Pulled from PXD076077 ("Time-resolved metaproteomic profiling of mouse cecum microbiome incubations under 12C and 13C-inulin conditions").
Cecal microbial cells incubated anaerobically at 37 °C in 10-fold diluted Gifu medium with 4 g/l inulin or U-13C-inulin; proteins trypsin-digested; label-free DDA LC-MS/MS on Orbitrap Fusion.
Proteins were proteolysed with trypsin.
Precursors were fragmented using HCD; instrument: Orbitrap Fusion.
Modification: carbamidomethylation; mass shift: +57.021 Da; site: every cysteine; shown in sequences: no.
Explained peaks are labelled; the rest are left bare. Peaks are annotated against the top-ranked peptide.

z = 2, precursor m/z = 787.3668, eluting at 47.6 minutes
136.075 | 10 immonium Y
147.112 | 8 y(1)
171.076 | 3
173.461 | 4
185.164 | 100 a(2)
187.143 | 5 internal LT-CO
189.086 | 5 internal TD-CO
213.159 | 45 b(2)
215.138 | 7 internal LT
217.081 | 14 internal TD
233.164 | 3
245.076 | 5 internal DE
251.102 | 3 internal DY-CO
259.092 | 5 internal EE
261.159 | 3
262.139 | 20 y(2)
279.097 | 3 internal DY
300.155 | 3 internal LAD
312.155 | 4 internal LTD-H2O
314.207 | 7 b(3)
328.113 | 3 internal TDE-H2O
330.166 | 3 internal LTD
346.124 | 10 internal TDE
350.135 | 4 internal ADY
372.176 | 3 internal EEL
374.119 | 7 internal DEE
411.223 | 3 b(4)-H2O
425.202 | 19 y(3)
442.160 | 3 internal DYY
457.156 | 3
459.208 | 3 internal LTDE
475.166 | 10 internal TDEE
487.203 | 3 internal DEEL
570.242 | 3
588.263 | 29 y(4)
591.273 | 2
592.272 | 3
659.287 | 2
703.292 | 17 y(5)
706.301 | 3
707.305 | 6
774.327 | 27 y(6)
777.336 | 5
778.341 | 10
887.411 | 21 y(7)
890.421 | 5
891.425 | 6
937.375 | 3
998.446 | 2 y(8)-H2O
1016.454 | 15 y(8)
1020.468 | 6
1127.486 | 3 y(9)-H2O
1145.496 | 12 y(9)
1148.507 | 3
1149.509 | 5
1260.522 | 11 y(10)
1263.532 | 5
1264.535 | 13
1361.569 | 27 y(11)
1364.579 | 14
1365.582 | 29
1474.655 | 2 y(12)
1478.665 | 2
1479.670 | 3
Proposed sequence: VLTDEELADYYDK (prob. 99%)
PTMs: none
Chemical formula: C70H104N14O27
Error: -0.3 ppm
Explained intensity: 77%
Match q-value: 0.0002
Order not fixed by the main ion series: none